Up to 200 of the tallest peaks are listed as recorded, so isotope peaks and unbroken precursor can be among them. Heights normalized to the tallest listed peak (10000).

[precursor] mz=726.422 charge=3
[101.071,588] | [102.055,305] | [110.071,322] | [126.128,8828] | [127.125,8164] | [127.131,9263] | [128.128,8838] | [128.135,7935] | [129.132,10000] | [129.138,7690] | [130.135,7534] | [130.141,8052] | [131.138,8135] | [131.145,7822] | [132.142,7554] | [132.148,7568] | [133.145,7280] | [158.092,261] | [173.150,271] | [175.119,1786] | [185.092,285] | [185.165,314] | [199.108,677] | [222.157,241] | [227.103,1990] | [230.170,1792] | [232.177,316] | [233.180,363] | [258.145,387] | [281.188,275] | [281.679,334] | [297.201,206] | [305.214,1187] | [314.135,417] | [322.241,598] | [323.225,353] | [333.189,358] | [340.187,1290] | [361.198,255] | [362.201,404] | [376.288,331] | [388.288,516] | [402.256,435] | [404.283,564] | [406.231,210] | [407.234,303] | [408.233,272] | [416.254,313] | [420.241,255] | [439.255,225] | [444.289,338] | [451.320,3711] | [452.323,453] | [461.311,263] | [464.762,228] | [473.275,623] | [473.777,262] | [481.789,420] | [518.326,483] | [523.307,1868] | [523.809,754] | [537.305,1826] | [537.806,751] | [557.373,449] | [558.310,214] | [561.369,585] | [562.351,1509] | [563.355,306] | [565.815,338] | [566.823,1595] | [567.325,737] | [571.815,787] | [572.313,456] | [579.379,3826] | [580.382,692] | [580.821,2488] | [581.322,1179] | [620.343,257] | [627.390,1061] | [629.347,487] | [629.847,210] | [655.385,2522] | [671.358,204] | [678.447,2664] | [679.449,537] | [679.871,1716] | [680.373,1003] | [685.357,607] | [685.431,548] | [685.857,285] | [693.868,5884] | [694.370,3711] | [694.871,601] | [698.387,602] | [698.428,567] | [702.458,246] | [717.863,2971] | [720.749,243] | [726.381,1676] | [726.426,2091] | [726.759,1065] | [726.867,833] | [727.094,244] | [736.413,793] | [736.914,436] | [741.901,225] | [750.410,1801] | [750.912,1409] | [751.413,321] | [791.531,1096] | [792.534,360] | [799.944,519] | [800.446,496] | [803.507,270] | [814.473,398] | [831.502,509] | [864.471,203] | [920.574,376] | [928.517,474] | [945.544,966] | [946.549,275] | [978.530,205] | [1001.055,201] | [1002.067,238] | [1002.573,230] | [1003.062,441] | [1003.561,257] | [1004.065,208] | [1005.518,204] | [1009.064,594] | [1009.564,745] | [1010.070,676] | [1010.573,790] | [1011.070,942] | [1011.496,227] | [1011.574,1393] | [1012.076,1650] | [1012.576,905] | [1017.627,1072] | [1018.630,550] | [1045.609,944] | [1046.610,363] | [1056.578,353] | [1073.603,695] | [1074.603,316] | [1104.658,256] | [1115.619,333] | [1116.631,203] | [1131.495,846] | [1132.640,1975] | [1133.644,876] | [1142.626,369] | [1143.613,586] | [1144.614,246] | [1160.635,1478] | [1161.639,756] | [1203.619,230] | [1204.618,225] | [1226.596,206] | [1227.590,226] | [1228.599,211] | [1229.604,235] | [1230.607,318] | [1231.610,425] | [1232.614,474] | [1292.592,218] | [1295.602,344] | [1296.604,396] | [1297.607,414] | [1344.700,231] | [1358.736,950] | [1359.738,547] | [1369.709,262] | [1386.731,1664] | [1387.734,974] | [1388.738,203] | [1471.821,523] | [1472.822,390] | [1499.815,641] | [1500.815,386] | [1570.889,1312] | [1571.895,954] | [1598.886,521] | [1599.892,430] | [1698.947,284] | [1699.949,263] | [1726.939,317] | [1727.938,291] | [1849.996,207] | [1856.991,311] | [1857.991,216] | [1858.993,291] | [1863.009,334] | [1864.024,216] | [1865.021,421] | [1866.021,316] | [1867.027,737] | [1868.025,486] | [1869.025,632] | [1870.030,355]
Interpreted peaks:
| m/z | ion |
|---|---|
| 451.320 | y1 |
| 579.379 | y2 |
| 678.447 | y3 |
| 791.531 | y4 |
| 920.574 | y5 |
| 1017.627 | y6 |
| 1104.658 | y7 |
| 461.311 | b1 |
| 702.458 | b3 |
| 831.502 | b4 |
| 416.254 | b4^2 |
| 945.544 | b5 |
| 473.275 | b5^2 |
| 1073.603 | b6 |
| 537.305 | b6^2 |
| 1160.635 | b7 |
| 580.821 | b7^2 |
| 629.347 | b8^2 |
| 1386.731 | b9 |
| 693.868 | b9^2 |
| 1499.815 | b10 |
| 750.410 | b10^2 |
| 1598.886 | b11 |
| 799.944 | b11^2 |
| 1726.939 | b12 |
| 561.369 | y2-H2O |
| 562.351 | y2-NH3 |
| 281.679 | y2-NH3^2 |
| 1698.947 | y12-H2O |
| 557.373 | b2-NH3 |
| 685.431 | b3-NH3 |
| 814.473 | b4-NH3 |
| 928.517 | b5-NH3 |
| 464.762 | b5-NH3^2 |
| 1056.578 | b6-NH3 |
| 1142.626 | b7-H2O |
| 1143.613 | b7-NH3 |
| 571.815 | b7-H2O^2 |
| 620.343 | b8-H2O^2 |
| 1369.709 | b9-NH3 |
| 685.357 | b9-NH3^2 |
| 741.901 | b10-NH3^2 |
| 803.507 | a4 |
| 1045.609 | a6 |
| 1132.640 | a7 |
| 1358.736 | a9 |
| 1471.821 | a10 |
| 1570.889 | a11 |
| 720.749 | prec-NH3^3 |
| 726.426 | prec^3 |
| 185.092 | internal SP |
| 199.108 | internal PE-CO |
| 227.103 | internal PE |
| 314.135 | internal SPE |
| 340.187 | internal PEL |
| 439.255 | internal PELV |
| 101.071 | imm(Q) |
| 102.055 | imm(E) |
| 305.214 | cleaved tag |
| 126.128 | reporter ion |
| 127.125 | reporter ion |
| 127.131 | reporter ion |
| 128.128 | reporter ion |
| 128.135 | reporter ion |
| 129.132 | reporter ion |
| 129.138 | reporter ion |
| 130.135 | reporter ion |
| 130.141 | reporter ion |
| 131.138 | reporter ion |
| 131.145 | reporter ion |
| 132.142 | reporter ion |
| 132.148 | reporter ion |
| 133.145 | reporter ion |
| 452.323 | y1 isotope |
| 473.777 | b5^2 isotope |
| 537.806 | b6^2 isotope |
| 563.355 | y2-NH3 isotope |
| 572.313 | b7-H2O^2 isotope |
| 580.382 | y2 isotope |
| 581.322 | b7^2 isotope |
| 629.847 | b8^2 isotope |
| 679.449 | y3 isotope |
| 685.857 | b9-NH3^2 isotope |
| 694.370 | b9^2 isotope |
| 694.871 | b9^2 2nd isotope |
| 726.759 | prec^3 isotope |
| 727.094 | prec^3 2nd isotope |
| 750.912 | b10^2 isotope |
| 751.413 | b10^2 2nd isotope |
| 792.534 | y4 isotope |
| 800.446 | b11^2 isotope |
| 946.549 | b5 isotope |
| 1018.630 | y6 isotope |
| 1046.610 | a6 isotope |
| 1074.603 | b6 isotope |
| 1133.644 | a7 isotope |
| 1144.614 | b7-NH3 isotope |
| 1161.639 | b7 isotope |
| 1359.738 | a9 isotope |
| 1387.734 | b9 isotope |
| 1388.738 | b9 2nd isotope |
| 1472.822 | a10 isotope |
| 1500.815 | b10 isotope |
| 1571.895 | a11 isotope |
| 1599.892 | b11 isotope |
| 1699.949 | y12-H2O isotope |
| 1727.938 | b12 isotope |
Top hit: [TMTpro]-RLQENQSPELVQK[TMTpro], high
Chemical formula: C82[13C]14H163N23[15N]4O29
Share of listed intensity explained: 79%
Cleavages seen: 11 of 12
Protein match: Protein OS-9 (Os9, Q8K2C7)
Location: 508-520
Measured neutral mass: 2176.244 Da

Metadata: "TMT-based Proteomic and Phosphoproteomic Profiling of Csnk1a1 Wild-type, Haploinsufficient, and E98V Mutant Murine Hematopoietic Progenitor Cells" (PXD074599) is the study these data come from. The sample was prepared from Mus musculus. Conditions of this sample: material: hematopoietic progenitor cells; extract: total proteome; mixed genotypes: Csnk1a1 wild type, heterozygous floxed, haploinsufficient, E98V mutant; fraction: 28. The proteins had been digested by trypsin. Mass spectrometer Orbitrap Exploris 480, fragmentation HCD.